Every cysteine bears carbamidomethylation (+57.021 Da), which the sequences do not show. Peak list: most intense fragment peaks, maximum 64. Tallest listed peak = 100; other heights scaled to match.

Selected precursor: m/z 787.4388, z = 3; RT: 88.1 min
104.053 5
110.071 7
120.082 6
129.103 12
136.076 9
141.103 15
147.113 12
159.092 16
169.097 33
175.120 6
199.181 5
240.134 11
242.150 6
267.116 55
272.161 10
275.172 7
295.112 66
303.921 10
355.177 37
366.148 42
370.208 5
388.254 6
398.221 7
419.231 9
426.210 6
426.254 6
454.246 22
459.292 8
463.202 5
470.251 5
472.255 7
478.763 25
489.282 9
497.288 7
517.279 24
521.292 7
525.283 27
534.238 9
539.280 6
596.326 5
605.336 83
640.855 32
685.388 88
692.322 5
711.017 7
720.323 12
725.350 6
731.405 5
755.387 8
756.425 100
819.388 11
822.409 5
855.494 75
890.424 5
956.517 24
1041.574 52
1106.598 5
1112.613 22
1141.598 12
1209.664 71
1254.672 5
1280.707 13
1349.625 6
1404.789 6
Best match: KKIPFTDIYIGGAPQEVLQSR 90%
Molecular formula: C108H174N28O31
Error: +1.9 ppm
Matched intensity: 14%
Bond coverage: 6 of 20
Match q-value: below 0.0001
Organism: Mus musculus
Measured neutral mass: 2359.295 Da
Order not fixed by the main ion series: I3-Y9, G11-A13, P14-Q15, E16-S20
Peak annotations:
104.053 5 ?
110.071 7 ?
120.082 6 imm(F)
129.103 12 b2++
136.076 9 imm(Y)
141.103 15 ?
147.113 12 ?
159.092 16 ?
169.097 33 ?
175.120 6 y1
199.181 5 ?
240.134 11 ?
242.150 6 ?
267.116 55 ?
272.161 10 ?
275.172 7 ?
295.112 66 ?
303.921 10 ?
355.177 37 ?
366.148 42 ?
370.208 5 ?
388.254 6 ?
398.221 7 ?
419.231 9 ?
426.210 6 ?
426.254 6 ?
454.246 22 ?
459.292 8 ?
463.202 5 ?
470.251 5 y8-NH3++
472.255 7 ?
478.763 25 y8++
489.282 9 ?
497.288 7 ?
517.279 24 ?
521.292 7 ?
525.283 27 ?
534.238 9 ?
539.280 6 ?
596.326 5 ?
605.336 83 ?
640.855 32 ?
685.388 88 ?
692.322 5 ?
711.017 7 ?
720.323 12 ?
725.350 6 ?
731.405 5 y6
755.387 8 ?
756.425 100 ?
819.388 11 ?
822.409 5 ?
855.494 75 ?
890.424 5 ?
956.517 24 y8
1041.574 52 b19-NH3++
1106.598 5 ?
1112.613 22 ?
1141.598 12 y11
1209.664 71 ?
1254.672 5 y12
1280.707 13 ?
1349.625 6 ?
1404.789 6 b13
Likely also present: MYAPAWVAPEALQK, charge 2, m/z 787.90; its peaks: y1 147.113, y2 275.172, b2 295.112, b3 366.148, y3 388.254, y4 459.292, b4 463.202, b5 534.238, y6 685.388, b6 720.323, y7 756.425, b7 819.388, y8 855.494, b8 890.424, y10 1112.613, y11 1209.664, y12 1280.707

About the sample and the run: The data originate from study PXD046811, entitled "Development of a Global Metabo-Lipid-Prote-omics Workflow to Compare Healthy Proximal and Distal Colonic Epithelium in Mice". Taxonomy: Mus musculus. The protease used was trypsin. The spectra come from Q Exactive HF-X, and fragmentation was by HCD.